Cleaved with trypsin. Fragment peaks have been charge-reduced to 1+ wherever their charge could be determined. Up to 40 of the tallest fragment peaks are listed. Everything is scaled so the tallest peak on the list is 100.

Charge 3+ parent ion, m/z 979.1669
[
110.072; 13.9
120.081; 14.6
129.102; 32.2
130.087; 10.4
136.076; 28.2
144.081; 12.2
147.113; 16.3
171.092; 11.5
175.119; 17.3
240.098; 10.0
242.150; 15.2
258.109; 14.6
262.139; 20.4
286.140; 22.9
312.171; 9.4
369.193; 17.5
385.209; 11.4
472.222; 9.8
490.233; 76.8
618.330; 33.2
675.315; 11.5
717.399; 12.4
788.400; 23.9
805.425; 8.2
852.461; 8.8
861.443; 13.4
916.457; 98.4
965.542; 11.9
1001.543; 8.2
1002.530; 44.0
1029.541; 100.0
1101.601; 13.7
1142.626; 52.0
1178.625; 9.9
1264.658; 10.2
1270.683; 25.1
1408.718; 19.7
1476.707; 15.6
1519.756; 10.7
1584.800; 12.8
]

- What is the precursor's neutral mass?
  First m/z − 1.00728, then × 3: 2934.479 Da.

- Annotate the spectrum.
  * 147.113 = y1 +K
* 262.139 = y2 +D
* 490.233 = y4 +PM
* 618.330 = y5 +K
* 717.399 = y6 +V
* 1002.530 = y9 +GEV
* 1101.601 = y10 +V
* 1264.658 = y11 +Y
* 1408.718 = y13 +GS
* 675.315 = b5
* 788.400 = b6 +L
* 916.457 = b7 +Q
* 1029.541 = b8 +L
* 1142.626 = b9 +L
* 1270.683 = b10 +Q
* 1584.800 = b13 +EQG
* 129.102 = y1-H2O
* 130.087 = y1-NH3
* 472.222 = y4-H2O
* 1519.756 = y14-NH3
* 852.461 = b7-CH4SO
* 965.542 = b8-CH4SO
* 1001.543 = a8
* 240.098 = internal QE-H2O
* 242.150 = internal LQ
* 258.109 = internal QE
* 286.140 = internal VGE
* 385.209 = internal VGEV
* 136.076 = imm Y

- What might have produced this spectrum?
  M[Oxidation]LREELQLLQEQGSYVGEVVKPMDK
Match confidence: almost certain, 99%

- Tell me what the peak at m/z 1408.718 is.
  The identity of the m/z 1408.718 peak is y13: the last 13 residues (GSYVGEVVKPMDK), charge 1+.